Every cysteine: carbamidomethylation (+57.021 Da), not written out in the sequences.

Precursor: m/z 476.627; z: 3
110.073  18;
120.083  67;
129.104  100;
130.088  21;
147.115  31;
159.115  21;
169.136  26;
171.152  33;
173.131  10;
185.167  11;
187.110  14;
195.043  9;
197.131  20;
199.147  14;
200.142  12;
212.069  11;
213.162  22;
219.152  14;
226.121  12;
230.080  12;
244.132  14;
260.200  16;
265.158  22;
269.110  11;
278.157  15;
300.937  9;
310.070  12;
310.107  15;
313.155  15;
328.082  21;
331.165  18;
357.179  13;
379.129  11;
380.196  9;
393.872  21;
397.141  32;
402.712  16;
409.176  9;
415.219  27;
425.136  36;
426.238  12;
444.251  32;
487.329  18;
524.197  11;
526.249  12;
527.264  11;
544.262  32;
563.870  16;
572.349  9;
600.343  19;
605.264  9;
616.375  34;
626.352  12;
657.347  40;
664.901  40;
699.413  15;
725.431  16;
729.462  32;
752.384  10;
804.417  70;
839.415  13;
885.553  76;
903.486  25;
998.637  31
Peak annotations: 129.104 [y1-H2O] | 130.088 [y1-NH3] | 147.115 [y1] | 159.115 [a2] | 187.110 [b2] | 260.200 [y2] | 313.155 [internal SDK-H2O] | 331.165 [internal SDK] | 357.179 [internal IEN] | 444.251 [internal SDKI] | 487.329 [y4] | 563.870 [y10++] | 572.349 [a6] | 600.343 [b6] | 616.375 [y5] | 664.901 [y12++] | 699.413 [b7] | 729.462 [y6] | 885.553 [y8] | 998.637 [y9]
Top candidate: VSDKIGVIENLLK
Match probability: 99%
Elemental formula: C64H114N16O20; Calculated monoisotopic mass: 1426.8395 Da; Explained intensity: 40%; Bonds covered: 11 of 12; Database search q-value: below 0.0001; Neutral mass: 1426.859 Da; Order not fixed by the main ion series: N10-L11

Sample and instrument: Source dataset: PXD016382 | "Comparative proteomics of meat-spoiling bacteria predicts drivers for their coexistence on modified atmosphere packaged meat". The sample: material: bacterial cells; medium: meat simulation medium; time: exponential growth phase. Peptides were generated by digestion with trypsin. The mass spectrometer used was Q Exactive HF-X, with HCD as the fragmentation method.